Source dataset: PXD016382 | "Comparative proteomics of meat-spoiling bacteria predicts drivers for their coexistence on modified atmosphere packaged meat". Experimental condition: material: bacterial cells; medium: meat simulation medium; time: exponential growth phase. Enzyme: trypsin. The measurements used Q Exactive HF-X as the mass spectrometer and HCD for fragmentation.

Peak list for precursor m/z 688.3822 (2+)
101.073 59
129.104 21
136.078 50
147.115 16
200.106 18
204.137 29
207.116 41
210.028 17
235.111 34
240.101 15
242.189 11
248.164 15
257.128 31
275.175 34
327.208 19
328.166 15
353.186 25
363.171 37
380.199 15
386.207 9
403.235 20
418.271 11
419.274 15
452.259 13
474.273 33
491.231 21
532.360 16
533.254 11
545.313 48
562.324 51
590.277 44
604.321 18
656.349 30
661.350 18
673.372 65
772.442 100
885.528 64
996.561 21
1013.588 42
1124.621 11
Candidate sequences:
#1 YAQQLVQAAQAGK: 0.99
Mods: none
Elemental formula: C60H98N18O19
Monoisotopic mass: 1374.7256 Da
Error: +17.6 ppm
Bond coverage: 11 of 12
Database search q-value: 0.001
Precursor neutral mass: 1374.750 Da
Peptide ends: one end was not made by the enzyme
Stretches of unproven order: Y1-A2
Ion assignments: 147.115 [y1 +K], 204.137 [y2 +G], 275.175 [y3 +A], 403.235 [y4 +Q], 474.273 [y5 +A], 545.313 [y6 +A], 673.372 [y7 +Q], 772.442 [y8 +V], 885.528 [y9 +L], 1013.588 [y10 +Q], 235.111 [b2 +YA], 363.171 [b3 +Q], 491.231 [b4 +Q], 604.321 [b5 +L], 129.104 [y1-H2O], 386.207 [y4-NH3], 656.349 [y7-NH3], 996.561 [y10-NH3], 1124.621 [y11-NH3], 207.116 [a2], 200.106 [internal AQ], 257.128 [internal QQ], 328.166 [internal AQQ], 101.073 [immonium Q], 136.078 [immonium Y]